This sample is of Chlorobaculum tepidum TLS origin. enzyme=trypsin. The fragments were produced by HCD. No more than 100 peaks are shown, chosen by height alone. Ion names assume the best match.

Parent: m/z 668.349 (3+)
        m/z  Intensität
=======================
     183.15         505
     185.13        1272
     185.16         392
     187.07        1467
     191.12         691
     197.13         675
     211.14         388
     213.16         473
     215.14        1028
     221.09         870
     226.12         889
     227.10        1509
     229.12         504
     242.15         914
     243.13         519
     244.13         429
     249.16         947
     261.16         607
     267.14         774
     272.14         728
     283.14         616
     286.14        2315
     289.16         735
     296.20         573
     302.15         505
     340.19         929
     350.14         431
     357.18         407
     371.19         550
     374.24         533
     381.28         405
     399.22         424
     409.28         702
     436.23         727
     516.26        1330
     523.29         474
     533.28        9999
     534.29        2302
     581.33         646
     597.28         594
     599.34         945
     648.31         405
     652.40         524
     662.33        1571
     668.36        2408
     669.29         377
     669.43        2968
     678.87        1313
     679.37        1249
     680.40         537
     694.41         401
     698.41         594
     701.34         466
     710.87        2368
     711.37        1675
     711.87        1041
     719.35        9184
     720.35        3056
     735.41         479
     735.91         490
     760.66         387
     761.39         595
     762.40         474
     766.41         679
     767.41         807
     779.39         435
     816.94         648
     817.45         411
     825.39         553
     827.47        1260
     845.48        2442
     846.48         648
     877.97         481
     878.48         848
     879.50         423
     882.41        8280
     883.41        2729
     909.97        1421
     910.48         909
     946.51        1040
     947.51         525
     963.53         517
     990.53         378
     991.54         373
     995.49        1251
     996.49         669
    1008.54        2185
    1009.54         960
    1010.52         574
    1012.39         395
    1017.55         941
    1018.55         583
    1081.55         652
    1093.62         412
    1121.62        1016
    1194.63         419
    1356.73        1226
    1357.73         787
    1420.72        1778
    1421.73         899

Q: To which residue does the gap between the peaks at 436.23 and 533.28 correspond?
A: The spacing comes out at 97.05. That corresponds to proline (P), residue mass 97.05.

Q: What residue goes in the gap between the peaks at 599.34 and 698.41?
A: For a gap of 99.07, the match is valine (V), with residue mass 99.07.

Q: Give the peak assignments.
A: y2 +NR (289.16), y3 +F (436.23), y4 +P (533.28), y4(2+) (267.14), y5 +E (662.33), y6 +G (719.35), y7 +Y (882.41), y8 +L (995.49), b2 +EL (243.13), b5 +DKL (599.34), b6 +V (698.41), b7 +F (845.48), b8 +Y (1008.54), b9 +L (1121.62), y2-17 (272.14), y4-17 (516.26), y6-18 (701.34), b5-18 (581.33), b6-18 (680.40), b7-18 (827.47), b8-18 (990.53), a2 (215.14), a9 (1093.62), internal LV-28 (185.16), internal GE (187.07), internal LV (213.16), internal YG (221.09), internal EP (227.10), internal LD (229.12), internal DK (244.13), internal YGE (350.14), internal LVFY (523.29), y4 13C (534.29), y6 13C (720.35), b7 13C (846.48), y7 13C (883.41), b8-18 13C (991.54), y8 13C (996.49), b8 13C (1009.54)

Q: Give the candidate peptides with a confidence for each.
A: ELDKLVFYLYGEPFNR 0.99
Another precursor seems to contribute: AIGEVLPELAGKLDGFAM(+15.99)R/3 at m/z 668.36, with b2 (185.13), b3 (242.15), b4 (371.19), y5 (597.28), y7 (825.39), y10 (1081.55), y11 (1194.63), y13 (1420.72)